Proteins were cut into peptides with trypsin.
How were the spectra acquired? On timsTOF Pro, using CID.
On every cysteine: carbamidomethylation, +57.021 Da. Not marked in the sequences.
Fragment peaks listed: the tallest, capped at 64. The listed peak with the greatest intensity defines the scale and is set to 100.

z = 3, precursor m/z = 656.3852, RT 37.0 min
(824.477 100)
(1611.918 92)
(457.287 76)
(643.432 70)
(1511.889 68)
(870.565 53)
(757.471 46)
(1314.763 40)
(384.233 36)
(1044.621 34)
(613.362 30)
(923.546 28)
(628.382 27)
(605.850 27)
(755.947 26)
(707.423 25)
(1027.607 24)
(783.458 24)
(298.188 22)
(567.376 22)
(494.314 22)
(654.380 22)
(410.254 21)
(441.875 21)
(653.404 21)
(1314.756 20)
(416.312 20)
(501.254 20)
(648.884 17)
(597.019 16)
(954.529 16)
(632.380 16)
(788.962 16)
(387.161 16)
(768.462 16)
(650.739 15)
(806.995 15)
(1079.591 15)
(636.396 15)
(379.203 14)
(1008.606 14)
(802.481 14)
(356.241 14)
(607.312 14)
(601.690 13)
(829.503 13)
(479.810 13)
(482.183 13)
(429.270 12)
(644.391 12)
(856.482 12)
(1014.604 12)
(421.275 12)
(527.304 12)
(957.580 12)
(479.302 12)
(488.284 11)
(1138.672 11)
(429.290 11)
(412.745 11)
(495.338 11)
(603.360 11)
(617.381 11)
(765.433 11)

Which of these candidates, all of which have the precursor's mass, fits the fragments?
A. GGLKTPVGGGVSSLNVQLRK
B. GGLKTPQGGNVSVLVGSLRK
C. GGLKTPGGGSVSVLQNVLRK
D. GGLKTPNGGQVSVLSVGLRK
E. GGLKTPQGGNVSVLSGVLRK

Choice A, GGLKTPVGGGVSSLNVQLRK.

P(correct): 0.99
Annotated peaks:
b10 824.477
y16 1611.918
b5 457.287
y5 643.432
y7 870.565
y6 757.471
b9++ 384.233
y9 1044.621
b11 923.546
b14++ 605.850
y15++ 755.947
y14++ 707.423
y9-NH3 1027.607
b7 653.404
y13 1314.756
y13-H2O++ 648.884
b13-H2O 1079.591
y8 957.580
y8++ 479.302
a5 429.290
b10++ 412.745